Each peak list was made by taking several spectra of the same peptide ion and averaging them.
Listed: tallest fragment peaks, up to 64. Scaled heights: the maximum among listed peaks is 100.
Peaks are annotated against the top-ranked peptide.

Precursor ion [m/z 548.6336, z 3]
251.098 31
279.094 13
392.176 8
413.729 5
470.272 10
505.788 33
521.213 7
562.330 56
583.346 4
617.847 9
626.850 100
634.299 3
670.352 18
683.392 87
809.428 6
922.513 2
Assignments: 670.352 = y7 | 413.729 = y8(2+) +R | 470.272 = y9(2+) +L | 505.788 = y10(2+) +A | 562.330 = y11(2+) +L | 626.850 = y12(2+) +E | 683.392 = y13(2+) +L | 279.094 = b2 +DY | 392.176 = b3 +L | 521.213 = b4 +E | 634.299 = b5 +L | 809.428 = y8-17 | 922.513 = y9-17 | 617.847 = y12-18(2+) | 251.098 = a2
Rank 1: DYLELALRPVQGGGR
ID confidence: confident
Theoretical neutral mass: 1642.8791 Da

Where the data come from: The sample is from Zea mays. Fragmentation method: CID.